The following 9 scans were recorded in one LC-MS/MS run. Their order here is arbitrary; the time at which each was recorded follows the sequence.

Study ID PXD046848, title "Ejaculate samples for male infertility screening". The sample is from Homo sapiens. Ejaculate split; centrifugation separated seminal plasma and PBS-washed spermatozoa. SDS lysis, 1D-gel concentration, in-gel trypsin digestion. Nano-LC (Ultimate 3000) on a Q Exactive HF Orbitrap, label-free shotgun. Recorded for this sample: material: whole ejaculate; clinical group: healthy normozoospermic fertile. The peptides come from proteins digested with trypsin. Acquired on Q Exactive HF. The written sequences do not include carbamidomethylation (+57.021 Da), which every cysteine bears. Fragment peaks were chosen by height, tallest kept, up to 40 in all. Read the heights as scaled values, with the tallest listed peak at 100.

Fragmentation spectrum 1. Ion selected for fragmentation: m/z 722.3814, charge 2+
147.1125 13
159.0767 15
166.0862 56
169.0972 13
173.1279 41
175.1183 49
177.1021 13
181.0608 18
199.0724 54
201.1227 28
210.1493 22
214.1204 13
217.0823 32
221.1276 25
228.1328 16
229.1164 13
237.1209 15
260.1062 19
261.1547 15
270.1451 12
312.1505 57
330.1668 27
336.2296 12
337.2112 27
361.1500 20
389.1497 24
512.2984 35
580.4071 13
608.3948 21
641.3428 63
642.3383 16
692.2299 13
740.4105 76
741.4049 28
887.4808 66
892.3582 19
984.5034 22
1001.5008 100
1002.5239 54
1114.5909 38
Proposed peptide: ESLLNFVETVHR (very high, 99%)
Peak assignments:
147.1125 13 unassigned
159.0767 15 unassigned
166.0862 56 unassigned
169.0972 13 unassigned
173.1279 41 internal SL-CO
175.1183 49 y(1)
177.1021 13 unassigned
181.0608 18 unassigned
199.0724 54 b(2)-H2O
201.1227 28 internal SL
210.1493 22 unassigned
214.1204 13 unassigned
217.0823 32 b(2)
221.1276 25 unassigned
228.1328 16 internal LN
229.1164 13 unassigned
237.1209 15 unassigned
260.1062 19 unassigned
261.1547 15 unassigned
270.1451 12 unassigned
312.1505 57 b(3)-H2O
330.1668 27 b(3)
336.2296 12 unassigned
337.2112 27 unassigned
361.1500 20 unassigned
389.1497 24 unassigned
512.2984 35 y(4)
580.4071 13 unassigned
608.3948 21 unassigned
641.3428 63 y(5)
642.3383 16 unassigned
692.2299 13 unassigned
740.4105 76 y(6)
741.4049 28 unassigned
887.4808 66 y(7)
892.3582 19 unassigned
984.5034 22 y(8)-NH3
1001.5008 100 y(8)
1002.5239 54 unassigned
1114.5909 38 y(9)
RT: 51.1 min

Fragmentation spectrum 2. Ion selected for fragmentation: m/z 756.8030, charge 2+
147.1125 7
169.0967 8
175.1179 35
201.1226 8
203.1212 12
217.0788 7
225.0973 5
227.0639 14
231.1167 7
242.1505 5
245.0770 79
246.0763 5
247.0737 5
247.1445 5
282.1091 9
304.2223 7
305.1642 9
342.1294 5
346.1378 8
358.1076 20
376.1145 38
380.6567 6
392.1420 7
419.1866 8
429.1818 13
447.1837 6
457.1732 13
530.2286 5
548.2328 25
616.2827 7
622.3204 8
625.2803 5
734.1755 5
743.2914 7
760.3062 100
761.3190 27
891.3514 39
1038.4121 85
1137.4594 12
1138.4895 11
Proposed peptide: EDMVFMPDEDER (very high, 99%)
Peak assignments:
147.1125 7 unassigned
169.0967 8 unassigned
175.1179 35 y(1)
201.1226 8 unassigned
203.1212 12 internal MV-CO
217.0788 7 a(2)
225.0973 5 unassigned
227.0639 14 b(2)-H2O
231.1167 7 internal MV
242.1505 5 unassigned
245.0770 79 b(2)
246.0763 5 unassigned
247.0737 5 internal DM
247.1445 5 internal VF
282.1091 9 unassigned
304.2223 7 unassigned
305.1642 9 unassigned
342.1294 5 internal PDE
346.1378 8 unassigned
358.1076 20 b(3)-H2O
376.1145 38 b(3)
380.6567 6 y(6)++
392.1420 7 unassigned
419.1866 8 y(3)
429.1818 13 unassigned
447.1837 6 unassigned
457.1732 13 b(4)-H2O
530.2286 5 unassigned
548.2328 25 y(4)
616.2827 7 unassigned
622.3204 8 unassigned
625.2803 5 unassigned
734.1755 5 unassigned
743.2914 7 unassigned
760.3062 100 y(6)
761.3190 27 unassigned
891.3514 39 y(7)
1038.4121 85 y(8)
1137.4594 12 unassigned
1138.4895 11 unassigned
RT: 35.4 min

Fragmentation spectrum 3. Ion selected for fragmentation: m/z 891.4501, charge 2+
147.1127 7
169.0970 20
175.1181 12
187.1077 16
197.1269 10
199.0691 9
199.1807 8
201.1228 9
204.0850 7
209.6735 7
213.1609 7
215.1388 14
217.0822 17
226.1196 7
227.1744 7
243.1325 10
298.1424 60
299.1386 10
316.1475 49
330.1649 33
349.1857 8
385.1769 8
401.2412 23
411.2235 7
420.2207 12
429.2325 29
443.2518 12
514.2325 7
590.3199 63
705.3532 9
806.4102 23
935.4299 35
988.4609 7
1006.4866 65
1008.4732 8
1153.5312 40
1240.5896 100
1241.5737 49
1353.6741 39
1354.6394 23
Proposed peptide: VSEIISFAETDGLASSR (very high, 99%)
Peak assignments:
147.1127 7 unassigned
169.0970 20 b(2)-H2O
175.1181 12 y(1)
187.1077 16 b(2)
197.1269 10 unassigned
199.0691 9 unassigned
199.1807 8 internal II-CO
201.1228 9 internal IS
204.0850 7 unassigned
209.6735 7 unassigned
213.1609 7 unassigned
215.1388 14 internal EI-CO
217.0822 17 internal SE
226.1196 7 unassigned
227.1744 7 internal II
243.1325 10 internal EI
298.1424 60 b(3)-H2O
299.1386 10 unassigned
316.1475 49 b(3)
330.1649 33 internal SEI
349.1857 8 y(3)
385.1769 8 unassigned
401.2412 23 a(4)
411.2235 7 b(4)-H2O
420.2207 12 y(4)
429.2325 29 b(4)
443.2518 12 internal SEII
514.2325 7 unassigned
590.3199 63 y(6)
705.3532 9 y(7)
806.4102 23 y(8)
935.4299 35 y(9)
988.4609 7 y(10)-H2O
1006.4866 65 y(10)
1008.4732 8 unassigned
1153.5312 40 y(11)
1240.5896 100 y(12)
1241.5737 49 unassigned
1353.6741 39 y(13)
1354.6394 23 unassigned
RT: 48.5 min

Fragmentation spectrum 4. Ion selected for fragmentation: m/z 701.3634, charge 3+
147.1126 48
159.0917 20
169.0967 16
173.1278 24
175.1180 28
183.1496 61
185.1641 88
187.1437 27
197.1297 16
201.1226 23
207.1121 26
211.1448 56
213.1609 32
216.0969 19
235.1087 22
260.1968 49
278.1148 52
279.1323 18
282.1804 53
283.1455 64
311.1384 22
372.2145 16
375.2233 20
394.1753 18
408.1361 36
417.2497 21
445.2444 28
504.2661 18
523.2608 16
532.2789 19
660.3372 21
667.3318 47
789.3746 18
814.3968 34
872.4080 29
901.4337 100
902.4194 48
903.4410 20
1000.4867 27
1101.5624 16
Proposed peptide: VLPLAYSQETVSFYEDLK (very high, 99%)
Peak assignments:
147.1126 48 y(1)
159.0917 20 unassigned
169.0967 16 unassigned
173.1278 24 unassigned
175.1180 28 unassigned
183.1496 61 unassigned
185.1641 88 a(2)
187.1437 27 unassigned
197.1297 16 unassigned
201.1226 23 unassigned
207.1121 26 unassigned
211.1448 56 unassigned
213.1609 32 b(2)
216.0969 19 unassigned
235.1087 22 unassigned
260.1968 49 y(2)
278.1148 52 unassigned
279.1323 18 unassigned
282.1804 53 internal PLA
283.1455 64 unassigned
311.1384 22 unassigned
372.2145 16 unassigned
375.2233 20 y(3)
394.1753 18 unassigned
408.1361 36 unassigned
417.2497 21 unassigned
445.2444 28 internal PLAY
504.2661 18 y(4)
523.2608 16 unassigned
532.2789 19 internal PLAYS
660.3372 21 internal PLAYSQ
667.3318 47 y(5)
789.3746 18 unassigned
814.3968 34 y(6)
872.4080 29 unassigned
901.4337 100 y(7)
902.4194 48 unassigned
903.4410 20 unassigned
1000.4867 27 y(8)
1101.5624 16 y(9)
RT: 63.8 min

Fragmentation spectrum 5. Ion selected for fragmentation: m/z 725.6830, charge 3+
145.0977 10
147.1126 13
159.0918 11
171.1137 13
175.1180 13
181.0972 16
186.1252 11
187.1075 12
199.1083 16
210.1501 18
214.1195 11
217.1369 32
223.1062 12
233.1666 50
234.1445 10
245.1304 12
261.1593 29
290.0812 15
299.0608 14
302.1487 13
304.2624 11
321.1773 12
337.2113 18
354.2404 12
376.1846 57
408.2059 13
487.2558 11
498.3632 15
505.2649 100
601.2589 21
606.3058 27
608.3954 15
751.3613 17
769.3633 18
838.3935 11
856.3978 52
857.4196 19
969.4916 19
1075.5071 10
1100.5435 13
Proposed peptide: FIDVPTLCEMLSYTPSSSK (very high, 99%)
Peak assignments:
145.0977 10 unassigned
147.1126 13 y(1)
159.0918 11 unassigned
171.1137 13 internal PT-CO
175.1180 13 unassigned
181.0972 16 internal PT-H2O
186.1252 11 unassigned
187.1075 12 unassigned
199.1083 16 internal PT
210.1501 18 unassigned
214.1195 11 unassigned
217.1369 32 internal ML-CO
223.1062 12 unassigned
233.1666 50 a(2)
234.1445 10 y(2)
245.1304 12 internal ML
261.1593 29 b(2)
290.0812 15 internal CE
299.0608 14 unassigned
302.1487 13 unassigned
304.2624 11 unassigned
321.1773 12 y(3)
337.2113 18 unassigned
354.2404 12 unassigned
376.1846 57 b(3)
408.2059 13 y(4)
487.2558 11 y(5)-H2O
498.3632 15 unassigned
505.2649 100 y(5)
601.2589 21 unassigned
606.3058 27 y(6)
608.3954 15 unassigned
751.3613 17 y(7)-H2O
769.3633 18 y(7)
838.3935 11 y(8)-H2O
856.3978 52 y(8)
857.4196 19 unassigned
969.4916 19 y(9)
1075.5071 10 b(9)
1100.5435 13 y(10)
RT: 71.7 min

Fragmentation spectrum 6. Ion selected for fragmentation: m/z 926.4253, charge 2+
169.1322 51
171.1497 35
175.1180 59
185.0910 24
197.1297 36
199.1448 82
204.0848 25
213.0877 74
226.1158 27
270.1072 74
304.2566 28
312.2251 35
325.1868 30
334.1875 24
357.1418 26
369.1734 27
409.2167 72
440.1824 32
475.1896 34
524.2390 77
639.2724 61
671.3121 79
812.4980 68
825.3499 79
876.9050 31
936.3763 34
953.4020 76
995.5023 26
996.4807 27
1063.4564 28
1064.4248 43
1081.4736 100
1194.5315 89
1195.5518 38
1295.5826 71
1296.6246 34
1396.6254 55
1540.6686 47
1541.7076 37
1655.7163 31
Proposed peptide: VPDGSTTLQQWDDFSR (very high, 99%)
Peak assignments:
169.1322 51 a(2)
171.1497 35 unassigned
175.1180 59 y(1)
185.0910 24 unassigned
197.1297 36 b(2)
199.1448 82 unassigned
204.0848 25 unassigned
213.0877 74 unassigned
226.1158 27 unassigned
270.1072 74 internal PDG
304.2566 28 unassigned
312.2251 35 unassigned
325.1868 30 unassigned
334.1875 24 unassigned
357.1418 26 unassigned
369.1734 27 b(4)
409.2167 72 y(3)
440.1824 32 unassigned
475.1896 34 unassigned
524.2390 77 y(4)
639.2724 61 y(5)
671.3121 79 unassigned
812.4980 68 unassigned
825.3499 79 y(6)
876.9050 31 y(15)++
936.3763 34 y(7)-NH3
953.4020 76 y(7)
995.5023 26 unassigned
996.4807 27 unassigned
1063.4564 28 y(8)-H2O
1064.4248 43 y(8)-NH3
1081.4736 100 y(8)
1194.5315 89 y(9)
1195.5518 38 b(11)-H2O
1295.5826 71 y(10)
1296.6246 34 unassigned
1396.6254 55 y(11)
1540.6686 47 y(13)
1541.7076 37 unassigned
1655.7163 31 y(14)
RT: 42.5 min

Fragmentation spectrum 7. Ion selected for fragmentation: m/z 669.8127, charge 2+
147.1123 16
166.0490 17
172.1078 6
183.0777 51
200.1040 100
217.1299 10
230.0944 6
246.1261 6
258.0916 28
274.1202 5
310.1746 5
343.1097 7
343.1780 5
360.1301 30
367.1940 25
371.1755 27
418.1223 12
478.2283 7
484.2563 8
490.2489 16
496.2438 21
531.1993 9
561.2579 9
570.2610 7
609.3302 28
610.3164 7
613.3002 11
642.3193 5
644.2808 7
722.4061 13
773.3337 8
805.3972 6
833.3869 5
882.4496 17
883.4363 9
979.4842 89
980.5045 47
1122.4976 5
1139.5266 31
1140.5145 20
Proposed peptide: AQCPCILEGYK (very high, 99%)
Peak assignments:
147.1123 16 y(1)
166.0490 17 unassigned
172.1078 6 a(2)
183.0777 51 b(2)-NH3
200.1040 100 b(2)
217.1299 10 unassigned
230.0944 6 internal CP-CO
246.1261 6 internal CI-CO
258.0916 28 internal CP
274.1202 5 internal CI
310.1746 5 y(2)
343.1097 7 b(3)-NH3
343.1780 5 unassigned
360.1301 30 b(3)
367.1940 25 y(3)
371.1755 27 internal PCI
418.1223 12 internal CPC
478.2283 7 y(4)-H2O
484.2563 8 internal PCIL
490.2489 16 y(8)++
496.2438 21 y(4)
531.1993 9 unassigned
561.2579 9 y(9)-H2O++
570.2610 7 y(9)++
609.3302 28 y(5)
610.3164 7 unassigned
613.3002 11 internal PCILE
642.3193 5 unassigned
644.2808 7 unassigned
722.4061 13 y(6)
773.3337 8 unassigned
805.3972 6 unassigned
833.3869 5 unassigned
882.4496 17 y(7)
883.4363 9 unassigned
979.4842 89 y(8)
980.5045 47 unassigned
1122.4976 5 y(9)-NH3
1139.5266 31 y(9)
1140.5145 20 unassigned
RT: 27.2 min

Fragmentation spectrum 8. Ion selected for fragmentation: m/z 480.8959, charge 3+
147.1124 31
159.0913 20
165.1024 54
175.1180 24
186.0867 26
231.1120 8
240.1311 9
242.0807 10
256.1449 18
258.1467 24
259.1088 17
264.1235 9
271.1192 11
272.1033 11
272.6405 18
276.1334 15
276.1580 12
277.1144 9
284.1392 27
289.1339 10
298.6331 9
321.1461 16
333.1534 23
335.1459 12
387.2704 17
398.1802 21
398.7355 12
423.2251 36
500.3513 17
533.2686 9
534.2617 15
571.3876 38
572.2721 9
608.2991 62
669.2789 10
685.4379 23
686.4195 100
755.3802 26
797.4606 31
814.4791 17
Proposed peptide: CKPWNFGQFEK (very high, 99%)
Peak assignments:
147.1124 31 y(1)
159.0913 20 imm(W)
165.1024 54 unassigned
175.1180 24 unassigned
186.0867 26 unassigned
231.1120 8 unassigned
240.1311 9 unassigned
242.0807 10 unassigned
256.1449 18 unassigned
258.1467 24 y(2)-H2O
259.1088 17 unassigned
264.1235 9 unassigned
271.1192 11 b(2)-H2O
272.1033 11 b(2)-NH3
272.6405 18 unassigned
276.1334 15 unassigned
276.1580 12 y(2)
277.1144 9 unassigned
284.1392 27 unassigned
289.1339 10 b(2)
298.6331 9 unassigned
321.1461 16 unassigned
333.1534 23 unassigned
335.1459 12 b(5)-NH3++
387.2704 17 unassigned
398.1802 21 unassigned
398.7355 12 unassigned
423.2251 36 y(3)
500.3513 17 unassigned
533.2686 9 y(4)-H2O
534.2617 15 y(4)-NH3
571.3876 38 unassigned
572.2721 9 b(4)
608.2991 62 y(5)
669.2789 10 b(5)-NH3
685.4379 23 unassigned
686.4195 100 unassigned
755.3802 26 y(6)
797.4606 31 unassigned
814.4791 17 unassigned
RT: 32.8 min

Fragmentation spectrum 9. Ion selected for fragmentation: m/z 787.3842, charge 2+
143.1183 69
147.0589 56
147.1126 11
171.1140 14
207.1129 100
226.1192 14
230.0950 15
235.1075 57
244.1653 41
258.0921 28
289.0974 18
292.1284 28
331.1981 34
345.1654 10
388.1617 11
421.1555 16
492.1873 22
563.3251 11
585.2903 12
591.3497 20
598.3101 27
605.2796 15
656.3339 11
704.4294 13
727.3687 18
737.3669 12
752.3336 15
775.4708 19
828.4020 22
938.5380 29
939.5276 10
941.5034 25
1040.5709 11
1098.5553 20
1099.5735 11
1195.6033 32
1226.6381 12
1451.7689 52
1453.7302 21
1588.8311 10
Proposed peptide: AYGSPCYALFLSPK (high, 90%)
Peak assignments:
143.1183 69 unassigned
147.0589 56 unassigned
147.1126 11 y(1)
171.1140 14 unassigned
207.1129 100 a(2)
226.1192 14 unassigned
230.0950 15 internal PC-CO
235.1075 57 b(2)
244.1653 41 y(2)
258.0921 28 internal PC
289.0974 18 unassigned
292.1284 28 b(3)
331.1981 34 y(3)
345.1654 10 unassigned
388.1617 11 unassigned
421.1555 16 internal PCY
492.1873 22 internal PCYA
563.3251 11 unassigned
585.2903 12 unassigned
591.3497 20 y(5)
598.3101 27 y(10)++
605.2796 15 unassigned
656.3339 11 unassigned
704.4294 13 y(6)
727.3687 18 unassigned
737.3669 12 unassigned
752.3336 15 unassigned
775.4708 19 y(7)
828.4020 22 unassigned
938.5380 29 y(8)
939.5276 10 unassigned
941.5034 25 unassigned
1040.5709 11 unassigned
1098.5553 20 y(9)
1099.5735 11 unassigned
1195.6033 32 y(10)
1226.6381 12 unassigned
1451.7689 52 unassigned
1453.7302 21 unassigned
1588.8311 10 unassigned
RT: 51.3 min